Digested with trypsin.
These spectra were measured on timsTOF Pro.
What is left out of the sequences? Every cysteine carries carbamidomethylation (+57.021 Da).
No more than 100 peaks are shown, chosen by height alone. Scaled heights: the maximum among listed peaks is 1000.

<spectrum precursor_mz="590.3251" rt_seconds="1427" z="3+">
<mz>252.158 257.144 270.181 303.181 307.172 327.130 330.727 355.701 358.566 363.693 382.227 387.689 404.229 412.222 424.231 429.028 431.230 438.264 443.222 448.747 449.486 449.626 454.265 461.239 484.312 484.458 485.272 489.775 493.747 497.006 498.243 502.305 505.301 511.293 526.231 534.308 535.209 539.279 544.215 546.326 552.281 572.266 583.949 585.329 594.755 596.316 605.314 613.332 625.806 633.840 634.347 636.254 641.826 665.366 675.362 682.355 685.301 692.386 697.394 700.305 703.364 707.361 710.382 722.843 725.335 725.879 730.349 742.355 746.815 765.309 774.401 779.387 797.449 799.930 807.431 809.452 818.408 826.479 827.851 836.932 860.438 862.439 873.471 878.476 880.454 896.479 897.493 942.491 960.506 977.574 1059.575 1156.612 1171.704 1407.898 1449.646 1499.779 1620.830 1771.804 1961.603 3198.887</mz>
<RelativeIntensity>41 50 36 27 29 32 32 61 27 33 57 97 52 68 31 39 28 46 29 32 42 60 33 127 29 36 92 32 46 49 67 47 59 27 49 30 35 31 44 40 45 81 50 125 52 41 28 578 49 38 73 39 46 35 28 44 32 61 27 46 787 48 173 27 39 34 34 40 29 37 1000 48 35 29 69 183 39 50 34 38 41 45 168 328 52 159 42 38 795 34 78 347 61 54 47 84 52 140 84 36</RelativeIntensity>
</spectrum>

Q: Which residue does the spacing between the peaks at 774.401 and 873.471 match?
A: The gap comes to 99.070. The residue that fits is valine (V), residue mass 99.068.

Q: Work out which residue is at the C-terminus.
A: K, lysine.

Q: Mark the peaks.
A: 774.401 [y7], 960.506 [y9], 703.364 [y6], 613.332 [b6], 1156.612 [y11], 878.476 [b9-H2O], 809.452 [b8], 710.382 [b7], 873.471 [y8], 896.479 [b9], 461.239 [y4], 485.272 [b5], 1499.779 [y14], 572.266 [y5-H2O], 1059.575 [y10], 412.222 [int QPVS], 692.386 [b7-H2O], 596.316 [b6-NH3], 942.491 [y9-H2O], 633.840 [y12-H2O++], 270.181 [b3], 454.265 [int PVSVA], 799.930 [y15++], 443.222 [y4-H2O]

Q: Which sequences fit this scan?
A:
  VAVSQQPVSVAIEADQK (99%)

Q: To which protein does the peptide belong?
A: Peptidase C1A papain C-terminal domain-containing protein (L917_10703, W2KZW9), residues 239 to 255; number of other genes with the same peptide: 4.

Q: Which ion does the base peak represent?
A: The peak at m/z 774.401 is y7: the last 7 residues (AIEADQK), charge 1+.